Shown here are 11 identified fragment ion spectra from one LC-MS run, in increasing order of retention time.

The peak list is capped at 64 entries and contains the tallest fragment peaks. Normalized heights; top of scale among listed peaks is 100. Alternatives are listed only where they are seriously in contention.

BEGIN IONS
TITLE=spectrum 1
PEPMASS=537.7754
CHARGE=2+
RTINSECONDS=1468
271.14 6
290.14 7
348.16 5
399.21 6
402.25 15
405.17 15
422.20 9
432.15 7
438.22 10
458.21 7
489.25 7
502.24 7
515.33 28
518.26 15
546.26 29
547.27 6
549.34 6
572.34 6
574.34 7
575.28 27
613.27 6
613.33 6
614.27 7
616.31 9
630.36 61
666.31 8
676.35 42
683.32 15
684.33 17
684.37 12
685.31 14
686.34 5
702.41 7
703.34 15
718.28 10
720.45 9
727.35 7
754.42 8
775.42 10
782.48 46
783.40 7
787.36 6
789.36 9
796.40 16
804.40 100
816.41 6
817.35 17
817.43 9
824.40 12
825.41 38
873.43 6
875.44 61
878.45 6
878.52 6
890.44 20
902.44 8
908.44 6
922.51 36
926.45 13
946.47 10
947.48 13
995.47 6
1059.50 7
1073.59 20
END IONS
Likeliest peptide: GAAAC[Propionamide]DLVQR
Probability: 99%
Other contenders: -
Calculated monoisotopic mass: 1073.5288 Da; Precursor error: +6.9 ppm; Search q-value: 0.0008
Ion assignments: b4 271.14 | y3 402.25 | y7(2+) 438.22 | y4 515.33 | y5-NH3 613.33 | y5 630.36 | y6 804.40 | y7 875.44 | y8 946.47

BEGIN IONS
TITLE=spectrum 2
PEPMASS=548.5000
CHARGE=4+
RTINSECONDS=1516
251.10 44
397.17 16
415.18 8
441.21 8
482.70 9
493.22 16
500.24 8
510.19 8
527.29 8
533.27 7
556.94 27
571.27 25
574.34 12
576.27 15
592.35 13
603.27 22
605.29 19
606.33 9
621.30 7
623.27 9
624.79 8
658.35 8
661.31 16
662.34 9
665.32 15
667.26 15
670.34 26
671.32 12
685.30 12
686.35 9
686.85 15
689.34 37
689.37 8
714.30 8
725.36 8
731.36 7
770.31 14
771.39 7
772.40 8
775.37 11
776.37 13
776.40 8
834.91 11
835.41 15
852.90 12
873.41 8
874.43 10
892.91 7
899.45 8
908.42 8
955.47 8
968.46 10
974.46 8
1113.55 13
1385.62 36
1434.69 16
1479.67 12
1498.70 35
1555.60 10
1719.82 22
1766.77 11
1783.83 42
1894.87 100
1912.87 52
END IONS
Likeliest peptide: DYEDGILHENETSHEM[Oxidation]KK
Probability: 90%
Other contenders: -
Calculated monoisotopic mass: 2189.9535 Da; Precursor error: +7.9 ppm; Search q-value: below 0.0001
Ion assignments: a2 251.10 | int(EDGI) 415.18 | y12(3+) 500.24 | y4-H2O 533.27 | y14(3+) 556.94 | y10(2+) 624.79 | y5-H2O 670.34 | y5-NH3 671.32 | y6 775.37 | y14(2+) 834.91 | y14(2+) M+1 835.41 | y11 1385.62 | y12 1498.70 | y15 1783.83 | y16-H2O 1894.87 | y16 1912.87

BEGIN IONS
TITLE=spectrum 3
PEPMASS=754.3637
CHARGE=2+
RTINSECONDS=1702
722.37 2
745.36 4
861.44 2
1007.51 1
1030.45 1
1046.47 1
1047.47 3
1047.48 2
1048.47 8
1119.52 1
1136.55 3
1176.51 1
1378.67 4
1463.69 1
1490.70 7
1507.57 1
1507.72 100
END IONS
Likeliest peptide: ELEEETNAFNRR
Probability: 90%
Other contenders: -
Calculated monoisotopic mass: 1506.7063 Da; Precursor error: +4.3 ppm; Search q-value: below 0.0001
Ion assignments: p-H2O(2+) 745.36 | y7-NH3 861.44 | y8 1007.51 | y9-NH3 1119.52 | y9 1136.55 | y11 1378.67 | p 1507.72

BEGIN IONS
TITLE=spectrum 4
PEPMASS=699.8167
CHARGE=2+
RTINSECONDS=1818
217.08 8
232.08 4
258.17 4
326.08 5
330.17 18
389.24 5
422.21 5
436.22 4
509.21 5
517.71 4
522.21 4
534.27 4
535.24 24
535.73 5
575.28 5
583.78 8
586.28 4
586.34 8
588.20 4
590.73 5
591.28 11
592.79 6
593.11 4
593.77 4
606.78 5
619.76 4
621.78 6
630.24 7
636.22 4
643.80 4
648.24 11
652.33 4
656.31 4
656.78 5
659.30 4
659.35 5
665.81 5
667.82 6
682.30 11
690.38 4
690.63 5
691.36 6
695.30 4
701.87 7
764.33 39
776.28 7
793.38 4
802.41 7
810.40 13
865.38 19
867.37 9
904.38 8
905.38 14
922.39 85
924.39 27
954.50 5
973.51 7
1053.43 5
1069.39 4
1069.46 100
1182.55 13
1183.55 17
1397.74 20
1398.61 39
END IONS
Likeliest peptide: SEIFGTC[Propionamide]GEEQK
Probability: 99%
Other contenders: -
Calculated monoisotopic mass: 1397.6133 Da; Precursor error: +4.0 ppm; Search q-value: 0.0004
Ion assignments: b2 217.08 | b3 330.17 | y9(2+) 535.24 | y11(2+) 656.31 | y6 764.33 | y7 865.38 | y8-H2O 904.38 | y8-NH3 905.38 | y8 922.39 | y9 1069.46 | y10 1182.55 | y10 M+1 1183.55

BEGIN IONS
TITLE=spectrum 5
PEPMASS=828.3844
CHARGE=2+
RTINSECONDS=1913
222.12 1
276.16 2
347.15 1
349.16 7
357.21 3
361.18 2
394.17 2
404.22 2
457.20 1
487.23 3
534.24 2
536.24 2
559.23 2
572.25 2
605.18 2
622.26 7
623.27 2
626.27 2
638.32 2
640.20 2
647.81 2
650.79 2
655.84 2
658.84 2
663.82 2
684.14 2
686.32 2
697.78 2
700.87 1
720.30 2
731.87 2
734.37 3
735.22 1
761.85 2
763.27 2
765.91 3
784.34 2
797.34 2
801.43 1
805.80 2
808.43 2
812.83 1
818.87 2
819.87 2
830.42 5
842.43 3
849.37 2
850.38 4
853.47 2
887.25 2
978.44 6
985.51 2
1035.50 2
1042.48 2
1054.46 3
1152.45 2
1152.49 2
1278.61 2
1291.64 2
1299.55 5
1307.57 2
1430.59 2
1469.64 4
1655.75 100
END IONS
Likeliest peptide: VKEFC[Propionamide]ENLSADC[Propionamide]R
Probability: 90%
Other contenders: -
Calculated monoisotopic mass: 1654.7443 Da; Precursor error: +6.0 ppm; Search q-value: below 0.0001
Ion assignments: y2 349.16 | b3 357.21 | y5 622.26 | p-NH3(2+) 819.87 | y8 978.44 | y9 1152.49 | y10 1299.55 | b11 1307.57 | p 1655.75

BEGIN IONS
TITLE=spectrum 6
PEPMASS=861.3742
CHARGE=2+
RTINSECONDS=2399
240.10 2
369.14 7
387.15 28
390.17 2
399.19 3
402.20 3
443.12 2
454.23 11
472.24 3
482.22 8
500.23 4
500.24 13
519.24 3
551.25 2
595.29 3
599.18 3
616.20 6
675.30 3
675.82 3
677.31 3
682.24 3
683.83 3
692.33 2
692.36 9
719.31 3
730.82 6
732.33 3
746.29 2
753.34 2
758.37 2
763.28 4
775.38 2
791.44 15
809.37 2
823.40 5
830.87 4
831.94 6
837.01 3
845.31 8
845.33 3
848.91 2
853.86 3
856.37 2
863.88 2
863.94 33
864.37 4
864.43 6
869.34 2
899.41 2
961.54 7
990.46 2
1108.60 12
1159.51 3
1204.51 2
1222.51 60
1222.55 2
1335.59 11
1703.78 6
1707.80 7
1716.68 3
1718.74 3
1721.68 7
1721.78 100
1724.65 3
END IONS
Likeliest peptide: EEQIPDGM[Oxidation]C[Propionamide]IDAEGK
Probability: 90%
Other contenders: -
Calculated monoisotopic mass: 1720.7284 Da; Precursor error: +3.2 ppm; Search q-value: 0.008
Ion assignments: b3-H2O 369.14 | b3 387.15 | a4 472.24 | b4-H2O 482.22 | b4 500.23 | y5 519.24 | y13(2+) 732.33 | y11-H2O 1204.51 | y11 1222.51 | y12 1335.59

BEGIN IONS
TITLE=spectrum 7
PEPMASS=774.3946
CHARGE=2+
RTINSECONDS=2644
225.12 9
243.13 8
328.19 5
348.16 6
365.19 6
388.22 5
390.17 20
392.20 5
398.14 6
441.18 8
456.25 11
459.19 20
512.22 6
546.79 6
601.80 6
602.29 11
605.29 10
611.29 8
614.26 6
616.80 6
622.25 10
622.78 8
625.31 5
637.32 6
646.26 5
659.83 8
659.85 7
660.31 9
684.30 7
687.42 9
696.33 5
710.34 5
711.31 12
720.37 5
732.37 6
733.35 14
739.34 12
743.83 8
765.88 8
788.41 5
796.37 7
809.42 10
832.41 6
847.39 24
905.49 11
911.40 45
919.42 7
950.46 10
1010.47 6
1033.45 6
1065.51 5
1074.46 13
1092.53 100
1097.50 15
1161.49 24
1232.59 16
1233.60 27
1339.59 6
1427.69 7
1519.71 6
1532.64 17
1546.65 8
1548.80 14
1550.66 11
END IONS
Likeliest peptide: DVLQPYVQESQNK
Probability: 90%
Other contenders: -
Calculated monoisotopic mass: 1546.7627 Da; Precursor error: +7.7 ppm; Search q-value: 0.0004
Ion assignments: b3 328.19 | b4 456.25 | y10-H2O(2+) 601.80 | y10-NH3(2+) 602.29 | y5 605.29 | y6 733.35 | p-NH3(2+) 765.88 | y7 832.41 | y9 1092.53

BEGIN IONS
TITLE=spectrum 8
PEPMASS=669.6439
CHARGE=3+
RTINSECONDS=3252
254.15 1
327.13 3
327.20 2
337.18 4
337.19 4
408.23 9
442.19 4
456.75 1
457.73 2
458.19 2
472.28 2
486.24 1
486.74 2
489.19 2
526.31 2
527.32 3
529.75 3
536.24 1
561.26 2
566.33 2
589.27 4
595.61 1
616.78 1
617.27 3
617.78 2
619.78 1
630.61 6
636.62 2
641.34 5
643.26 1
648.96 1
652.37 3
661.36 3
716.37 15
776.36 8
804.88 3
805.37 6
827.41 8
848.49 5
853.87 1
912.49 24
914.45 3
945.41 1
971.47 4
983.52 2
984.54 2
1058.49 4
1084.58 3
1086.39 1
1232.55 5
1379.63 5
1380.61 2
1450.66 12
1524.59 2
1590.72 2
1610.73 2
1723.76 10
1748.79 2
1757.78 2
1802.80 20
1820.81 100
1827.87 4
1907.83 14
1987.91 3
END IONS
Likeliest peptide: VSPDGTAFC[Propionamide]SGSWDHTLR
Probability: 99%
Other contenders: -
Calculated monoisotopic mass: 2005.8952 Da; Precursor error: +7.3 ppm; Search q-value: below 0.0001
Ion assignments: int(PDGTA) 442.19 | y7(2+) 457.73 | y8(2+) 486.24 | y4 526.31 | y9(2+) 529.75 | y10(2+) 616.78 | y17(3+) 636.62 | y5 641.34 | y13(2+) 776.36 | y14(2+) 804.88 | y6 827.41 | y15-NH3(2+) 853.87 | y7 914.45 | y17-H2O(2+) 945.41 | y8 971.47 | y9 1058.49 | y10 1232.55 | y11 1379.63 | y12 1450.66 | y14-H2O 1590.72 | y15 1723.76 | y16-H2O 1802.80 | y16 1820.81 | y17 1907.83

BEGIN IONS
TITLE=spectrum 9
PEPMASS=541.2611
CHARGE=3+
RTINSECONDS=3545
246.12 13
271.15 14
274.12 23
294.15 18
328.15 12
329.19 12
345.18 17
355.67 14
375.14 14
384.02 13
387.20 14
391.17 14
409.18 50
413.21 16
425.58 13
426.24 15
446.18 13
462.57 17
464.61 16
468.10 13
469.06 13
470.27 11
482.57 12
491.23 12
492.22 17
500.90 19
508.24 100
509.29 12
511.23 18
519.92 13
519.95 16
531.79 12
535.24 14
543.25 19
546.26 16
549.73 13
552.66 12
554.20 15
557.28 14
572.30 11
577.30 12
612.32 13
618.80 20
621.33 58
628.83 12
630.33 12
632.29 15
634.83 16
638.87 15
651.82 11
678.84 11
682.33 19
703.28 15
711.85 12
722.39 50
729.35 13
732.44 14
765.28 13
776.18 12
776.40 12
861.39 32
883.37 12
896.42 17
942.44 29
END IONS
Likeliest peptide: SWLPQNC[Propionamide]TLVDM[Oxidation]K
Probability: 99%
Other contenders: -
Calculated monoisotopic mass: 1620.7640 Da; Precursor error: -1.6 ppm; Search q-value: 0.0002
Ion assignments: a2 246.12 | b2 274.12 | y2 294.15 | y3-CH4SO 345.18 | b3 387.20 | y3-H2O 391.17 | y3 409.18 | y4 508.24 | b5 612.32 | y5 621.33 | y6 722.39 | b7-NH3 883.37 | y7 896.42

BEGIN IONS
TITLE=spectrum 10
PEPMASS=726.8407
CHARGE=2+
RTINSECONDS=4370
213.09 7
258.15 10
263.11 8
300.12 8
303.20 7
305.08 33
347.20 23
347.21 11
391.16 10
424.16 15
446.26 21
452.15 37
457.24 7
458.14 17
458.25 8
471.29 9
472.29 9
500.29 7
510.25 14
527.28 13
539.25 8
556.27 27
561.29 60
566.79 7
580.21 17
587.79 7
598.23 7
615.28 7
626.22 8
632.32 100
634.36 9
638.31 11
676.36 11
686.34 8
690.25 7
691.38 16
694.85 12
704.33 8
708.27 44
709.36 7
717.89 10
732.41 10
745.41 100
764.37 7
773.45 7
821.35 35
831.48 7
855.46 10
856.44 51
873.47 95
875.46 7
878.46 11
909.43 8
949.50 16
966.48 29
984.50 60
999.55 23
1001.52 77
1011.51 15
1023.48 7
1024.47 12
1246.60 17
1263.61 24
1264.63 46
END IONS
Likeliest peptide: [Acetyl]-M[Oxidation]DFQQLADVAEK
Probability: 99%
Other contenders: -
Calculated monoisotopic mass: 1451.6602 Da; Precursor error: +4.5 ppm; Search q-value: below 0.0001
Ion assignments: y2-H2O 258.15 | b2 305.08 | y3 347.20 | int(DFQ) 391.16 | a3 424.16 | y4 446.26 | b3 452.15 | y5 561.29 | b4 580.21 | y6 632.32 | b5-H2O 690.25 | b5 708.27 | y7 745.41 | b6 821.35 | y8-H2O 855.46 | y8-NH3 856.44 | y8 873.47 | y9-NH3 984.50 | y9 1001.52 | y11-NH3 1246.60 | y11 1263.61

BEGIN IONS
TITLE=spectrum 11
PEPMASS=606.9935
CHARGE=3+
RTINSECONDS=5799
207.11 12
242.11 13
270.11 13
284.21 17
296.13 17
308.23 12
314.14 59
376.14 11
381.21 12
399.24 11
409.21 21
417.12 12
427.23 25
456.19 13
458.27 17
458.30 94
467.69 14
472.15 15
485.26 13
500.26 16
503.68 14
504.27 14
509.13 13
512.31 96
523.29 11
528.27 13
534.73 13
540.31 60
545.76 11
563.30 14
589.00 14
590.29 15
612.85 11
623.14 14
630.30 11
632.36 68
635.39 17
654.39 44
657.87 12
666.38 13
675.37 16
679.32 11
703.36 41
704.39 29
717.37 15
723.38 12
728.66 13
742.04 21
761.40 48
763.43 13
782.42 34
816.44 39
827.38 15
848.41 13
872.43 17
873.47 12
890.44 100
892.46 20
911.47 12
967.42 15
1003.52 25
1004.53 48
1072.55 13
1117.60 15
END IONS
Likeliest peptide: YLPDTLLLEEC[Propionamide]GLLR
Probability: 99%
Other contenders: -
Calculated monoisotopic mass: 1817.9597 Da; Precursor error: -0.6 ppm; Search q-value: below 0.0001
Ion assignments: y6(2+) 381.21 | y4 458.30 | int(LLEE) 485.26 | b5 590.29 | y5 632.36 | a6 675.37 | b6 703.36 | y12(2+) 723.38 | y6 761.40 | b7 816.44 | y7-H2O 872.43 | y7 890.44 | y8 1003.52

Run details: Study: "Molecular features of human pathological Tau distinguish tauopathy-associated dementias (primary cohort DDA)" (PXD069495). Sample organism: Homo sapiens. Conditions of this sample: material: cerebral cortex; clinical group: Alzheimer disease; extract: sarkosyl-insoluble fraction. Proteins were cut into peptides with trypsin. MS/MS acquired on timsTOF Pro.